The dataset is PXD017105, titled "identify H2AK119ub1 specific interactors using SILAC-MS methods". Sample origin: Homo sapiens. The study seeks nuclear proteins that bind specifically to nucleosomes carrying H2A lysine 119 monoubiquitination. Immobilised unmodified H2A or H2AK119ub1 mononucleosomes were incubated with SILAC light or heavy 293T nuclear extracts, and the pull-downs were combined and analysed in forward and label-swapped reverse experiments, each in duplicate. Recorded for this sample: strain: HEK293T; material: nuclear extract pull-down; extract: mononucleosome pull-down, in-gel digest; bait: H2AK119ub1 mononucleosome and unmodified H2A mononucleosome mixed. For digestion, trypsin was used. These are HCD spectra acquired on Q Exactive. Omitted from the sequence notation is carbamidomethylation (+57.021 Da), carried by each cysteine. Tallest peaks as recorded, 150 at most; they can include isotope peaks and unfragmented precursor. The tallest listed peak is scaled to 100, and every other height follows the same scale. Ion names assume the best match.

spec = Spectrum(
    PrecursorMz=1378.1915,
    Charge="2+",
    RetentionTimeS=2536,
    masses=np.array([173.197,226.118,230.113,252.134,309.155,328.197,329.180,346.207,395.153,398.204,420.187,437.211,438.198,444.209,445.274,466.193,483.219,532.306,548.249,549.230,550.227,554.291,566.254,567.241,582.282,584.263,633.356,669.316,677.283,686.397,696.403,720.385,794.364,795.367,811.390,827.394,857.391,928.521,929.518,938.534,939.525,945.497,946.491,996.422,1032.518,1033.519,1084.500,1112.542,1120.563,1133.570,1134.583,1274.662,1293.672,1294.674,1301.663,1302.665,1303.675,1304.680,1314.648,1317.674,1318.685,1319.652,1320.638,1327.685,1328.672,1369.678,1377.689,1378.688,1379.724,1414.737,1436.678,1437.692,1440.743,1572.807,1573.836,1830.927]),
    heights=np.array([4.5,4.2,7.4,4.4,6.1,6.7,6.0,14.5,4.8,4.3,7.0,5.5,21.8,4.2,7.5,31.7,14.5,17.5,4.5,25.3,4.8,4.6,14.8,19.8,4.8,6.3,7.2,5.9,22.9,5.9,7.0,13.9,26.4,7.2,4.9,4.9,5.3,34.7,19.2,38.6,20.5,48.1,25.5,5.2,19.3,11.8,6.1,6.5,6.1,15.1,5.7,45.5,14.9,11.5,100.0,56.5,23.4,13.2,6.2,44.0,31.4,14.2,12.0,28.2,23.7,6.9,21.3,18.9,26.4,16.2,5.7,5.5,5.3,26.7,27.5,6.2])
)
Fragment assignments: 226.12 [internal-PQ], 230.11 [a2], 328.20 [y3-18], 329.18 [y3-17], 346.21 [y3], 395.15 [b4-17], 398.20 [internal-PATQ], 444.21 [internal-TQVD], 445.27 [y4], 466.19 [b5-17], 483.22 [b5], 532.31 [y5], 566.25 [b6-18], 567.24 [b6-17], 582.28 [internal-PATSPQ], 584.26 [b6], 633.36 [y6], 720.39 [y7], 794.36 [b8-17], 795.37 [b8-17 M+1], 811.39 [b8], 945.50 [y9], 996.42 [b10-17], 1032.52 [y10], 1033.52 [y10 M+1], 1084.50 [b11], 1133.57 [y11], 1134.58 [y11 M+1], 1301.66 [y13], 1302.67 [y13 M+1], 1303.68 [y13 M+2], 1304.68 [y13 M+3], 1369.68 [p-17(2+)], 1414.74 [y14], 1436.68 [b15-18], 1437.69 [b15-18 M+1], 1572.81 [y16]
Match: QEGPATQVDSAVGTLPATSPQSTSVQAK (99%)
Formula: C115H191N33O45 | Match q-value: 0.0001 | Species: Homo sapiens